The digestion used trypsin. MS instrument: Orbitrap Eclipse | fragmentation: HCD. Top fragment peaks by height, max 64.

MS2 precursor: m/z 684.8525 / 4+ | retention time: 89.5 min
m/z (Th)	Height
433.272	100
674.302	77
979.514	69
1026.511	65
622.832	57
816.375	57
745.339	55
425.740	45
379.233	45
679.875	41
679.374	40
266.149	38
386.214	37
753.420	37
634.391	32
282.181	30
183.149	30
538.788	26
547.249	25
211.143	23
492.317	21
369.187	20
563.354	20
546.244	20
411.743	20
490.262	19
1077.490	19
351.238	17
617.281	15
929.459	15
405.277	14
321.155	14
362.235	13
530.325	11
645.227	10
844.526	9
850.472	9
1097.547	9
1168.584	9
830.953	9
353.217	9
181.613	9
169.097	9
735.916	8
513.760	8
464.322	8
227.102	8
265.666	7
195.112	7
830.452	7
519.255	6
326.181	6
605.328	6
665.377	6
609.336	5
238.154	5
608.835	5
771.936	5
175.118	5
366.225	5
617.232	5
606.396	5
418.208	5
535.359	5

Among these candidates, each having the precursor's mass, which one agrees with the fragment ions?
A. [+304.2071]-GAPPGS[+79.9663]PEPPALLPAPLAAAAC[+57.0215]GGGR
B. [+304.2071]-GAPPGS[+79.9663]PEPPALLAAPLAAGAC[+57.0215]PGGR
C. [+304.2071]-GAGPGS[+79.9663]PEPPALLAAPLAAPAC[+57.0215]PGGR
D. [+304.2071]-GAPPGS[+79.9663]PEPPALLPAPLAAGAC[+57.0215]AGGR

B fits best. Matches (b and y ions) = 7 for A, 17 for B, 8 for C and 7 for D.

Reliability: 99%
Peak labels:
internal-AP	169.097
y1	175.118
internal-PL-CO	183.149
internal-PP	195.112
internal-PL	211.143
internal-PE	227.102
internal-APP	266.149
internal-PAL	282.181
internal-LAAP	353.217
b1	362.235
y4-NH3	369.187
internal-PPAL	379.233
y4	386.214
a2	405.277
b2	433.272
internal-PPALL	492.317
y11++	513.760
b3	530.325
y5	546.244
internal-PPALLA	563.354
internal-PEPPAL	605.328
y6	617.281
internal-PPGS[+79.9663]PE	645.227
y7	674.302
y8	745.339
b6-H3PO4	753.420
y9	816.375
y18++	830.452
y18++ isotope	830.953
b7-H3PO4	850.472
y10	929.459
b8-H3PO4	979.514
y11	1026.511
b8	1077.490
y12	1097.547
y13	1168.584